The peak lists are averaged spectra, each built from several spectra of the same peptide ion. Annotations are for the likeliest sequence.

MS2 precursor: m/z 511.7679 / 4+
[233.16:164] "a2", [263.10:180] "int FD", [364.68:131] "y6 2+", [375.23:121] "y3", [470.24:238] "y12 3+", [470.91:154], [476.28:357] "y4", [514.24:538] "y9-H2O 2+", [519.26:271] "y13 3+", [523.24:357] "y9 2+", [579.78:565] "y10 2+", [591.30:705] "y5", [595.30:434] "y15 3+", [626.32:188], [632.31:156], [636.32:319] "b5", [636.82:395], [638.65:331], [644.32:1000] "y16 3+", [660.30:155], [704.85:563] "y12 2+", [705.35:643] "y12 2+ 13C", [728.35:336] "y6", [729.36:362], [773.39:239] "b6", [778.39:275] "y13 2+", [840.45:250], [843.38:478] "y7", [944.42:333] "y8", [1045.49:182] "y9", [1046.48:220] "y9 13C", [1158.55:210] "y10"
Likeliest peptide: LFDLFHILTTDHDTVTR
Confidence: very strong, 99%
Also possible: n/a
Molecular formula: C93H142N24O28 | Calculated mass: 2043.0425 Da | Explained intensity: 82% | Stretches of unproven order: D3-L4, V15-R17

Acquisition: The sample was obtained from Zea mays. Peptide fragmentation: CID.